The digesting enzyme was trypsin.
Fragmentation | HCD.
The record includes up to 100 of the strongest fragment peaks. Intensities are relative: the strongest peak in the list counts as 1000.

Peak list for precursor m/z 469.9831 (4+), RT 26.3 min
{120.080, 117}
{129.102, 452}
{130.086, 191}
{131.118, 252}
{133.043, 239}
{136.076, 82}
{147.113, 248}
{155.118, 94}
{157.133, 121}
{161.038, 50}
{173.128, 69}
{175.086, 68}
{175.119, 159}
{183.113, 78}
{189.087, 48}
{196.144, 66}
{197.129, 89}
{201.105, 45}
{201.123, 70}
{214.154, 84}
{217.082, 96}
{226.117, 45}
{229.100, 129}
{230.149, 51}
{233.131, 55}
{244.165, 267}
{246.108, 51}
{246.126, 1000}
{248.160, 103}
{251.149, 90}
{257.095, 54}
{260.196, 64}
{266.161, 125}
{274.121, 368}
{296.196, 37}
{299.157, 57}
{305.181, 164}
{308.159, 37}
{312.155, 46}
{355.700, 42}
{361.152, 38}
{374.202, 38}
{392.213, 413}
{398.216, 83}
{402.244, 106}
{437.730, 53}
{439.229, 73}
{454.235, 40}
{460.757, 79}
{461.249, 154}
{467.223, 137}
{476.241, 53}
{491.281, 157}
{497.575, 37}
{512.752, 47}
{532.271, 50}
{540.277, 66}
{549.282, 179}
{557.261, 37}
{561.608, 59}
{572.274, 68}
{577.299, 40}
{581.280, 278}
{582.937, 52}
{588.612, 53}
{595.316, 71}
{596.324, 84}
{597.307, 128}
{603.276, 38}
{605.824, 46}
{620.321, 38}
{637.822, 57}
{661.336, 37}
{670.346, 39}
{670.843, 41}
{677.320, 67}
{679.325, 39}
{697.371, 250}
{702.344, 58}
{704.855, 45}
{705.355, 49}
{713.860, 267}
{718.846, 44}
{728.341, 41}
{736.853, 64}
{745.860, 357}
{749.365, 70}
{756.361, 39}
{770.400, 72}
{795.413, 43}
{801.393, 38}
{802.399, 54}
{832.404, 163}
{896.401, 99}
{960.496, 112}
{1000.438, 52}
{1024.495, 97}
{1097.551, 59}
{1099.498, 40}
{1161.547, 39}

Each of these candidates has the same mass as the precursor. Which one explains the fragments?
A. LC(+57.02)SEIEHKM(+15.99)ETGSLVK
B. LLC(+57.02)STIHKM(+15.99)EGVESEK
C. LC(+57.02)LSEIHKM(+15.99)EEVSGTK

C, i.e. LC(+57.02)LSEIHKM(+15.99)EEVSGTK. Series b and y, matched ions: 7 for A, 6 for B and 20 for C.

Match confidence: 99%
Peak identities:
m/z 147.11: y1
m/z 248.16: y2
m/z 305.18: y3
m/z 392.21: y4
m/z 491.28: y5
m/z 620.32: y6
m/z 749.37: y7
m/z 896.40: y8
m/z 1024.50: y9
m/z 512.75: y9^2
m/z 1161.55: y10
m/z 581.28: y10^2
m/z 637.82: y11^2
m/z 702.34: y12^2
m/z 745.86: y13^2
m/z 497.58: y13^3
m/z 802.40: y14^2
m/z 588.61: y15^3
m/z 274.12: b2
m/z 603.28: b5
m/z 129.10: y1-18
m/z 130.09: y1-17
m/z 230.15: y2-18
m/z 374.20: y4-18
m/z 832.40: y8-64
m/z 960.50: y9-64
m/z 1097.55: y10-64
m/z 549.28: y10-64^2
m/z 572.27: y10-18^2
m/z 605.82: y11-64^2
m/z 670.35: y12-64^2
m/z 713.86: y13-64^2
m/z 736.85: y13-18^2
m/z 770.40: y14-64^2
m/z 246.13: a2
m/z 246.11: int(SGT)
m/z 361.15: int(C(+57.02)LS)
m/z 467.22: int(SEIH)
m/z 133.04: imm(C(cam))
m/z 670.84: y12-64^2 iso1